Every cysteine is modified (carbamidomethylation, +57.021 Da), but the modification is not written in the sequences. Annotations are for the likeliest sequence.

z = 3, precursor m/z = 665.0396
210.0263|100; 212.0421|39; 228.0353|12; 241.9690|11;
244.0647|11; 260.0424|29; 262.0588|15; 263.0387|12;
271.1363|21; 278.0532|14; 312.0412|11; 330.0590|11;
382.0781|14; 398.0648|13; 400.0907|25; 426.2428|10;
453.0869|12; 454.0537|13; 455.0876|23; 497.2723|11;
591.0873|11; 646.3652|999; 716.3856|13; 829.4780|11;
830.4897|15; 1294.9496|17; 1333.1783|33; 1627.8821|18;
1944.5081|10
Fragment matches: 497.2723 y5-18
Candidate: KNRVQVLSDEPVIEAAPK
Probability correct: 60%
Alternatives: none found
Measured neutral mass: 1992.097 Da

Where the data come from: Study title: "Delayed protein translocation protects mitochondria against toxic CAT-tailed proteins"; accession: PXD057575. Biological source: Saccharomyces cerevisiae. Conditions of this sample: material: cells; treatment: GFP-Trap pull-down of NS-mtGFP; medium: SLac-Ura with 0.5% galactose; time: 20 h growth; extract: on-bead tryptic digest. Proteins were digested with trypsin. MS/MS acquired on impact II. These are deconvoluted peaks, so an ion of higher charge, the precursor included, can appear at its 1+ m/z.